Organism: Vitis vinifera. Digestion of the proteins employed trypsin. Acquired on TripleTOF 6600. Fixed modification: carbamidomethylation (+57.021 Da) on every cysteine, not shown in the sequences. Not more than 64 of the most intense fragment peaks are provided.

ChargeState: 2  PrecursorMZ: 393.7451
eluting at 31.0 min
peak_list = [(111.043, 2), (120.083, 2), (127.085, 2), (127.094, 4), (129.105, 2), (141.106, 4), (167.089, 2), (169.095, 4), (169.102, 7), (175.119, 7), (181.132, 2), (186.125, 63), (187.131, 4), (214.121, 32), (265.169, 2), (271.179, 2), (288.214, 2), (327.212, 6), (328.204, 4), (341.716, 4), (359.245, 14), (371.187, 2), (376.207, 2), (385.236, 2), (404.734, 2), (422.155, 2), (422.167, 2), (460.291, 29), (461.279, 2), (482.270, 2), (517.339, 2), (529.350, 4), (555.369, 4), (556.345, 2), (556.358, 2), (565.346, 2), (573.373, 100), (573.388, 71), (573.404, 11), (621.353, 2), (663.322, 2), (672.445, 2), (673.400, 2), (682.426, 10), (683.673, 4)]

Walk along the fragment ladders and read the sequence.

Neutral mass 785.476 Da (precursor m/z 393.7451, 2+).

y fragments, read from the C-terminus, starting with one water and one proton (19.018):
y1 175.119: +156.101 = R
y2 288.214: +113.095 = L/I
y3 359.245: +71.031 = A
y4 460.291: +101.046 = T
y5 573.373: +113.082 = L/I
y6 672.445: +99.072 = V
Going from the last y ion to the whole peptide (MH+): 114.04 = N

b series from the N-terminal end, starting value H+ (1.007):
b2 214.121: +213.114 = perhaps G + R, or N + V (order unknown)
b3 327.212: +113.091 = L/I

NVLTALR matches; calculated mass 785.476 Da. Telling L from I takes more than these masses.

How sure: 0.99
Fragment ions:
* 175.119 = y1
* 186.125 = a2
* 187.131 = a2 M+1
* 214.121 = b2
* 271.179 = y2-17
* 288.214 = y2
* 327.212 = b3
* 328.204 = y6-17^2+
* 359.245 = y3
* 385.236 = parent-17^2+
* 460.291 = y4
* 482.270 = b5-17
* 555.369 = y5-18
* 556.345 = y5-17
* 573.373 = y5
* 672.445 = y6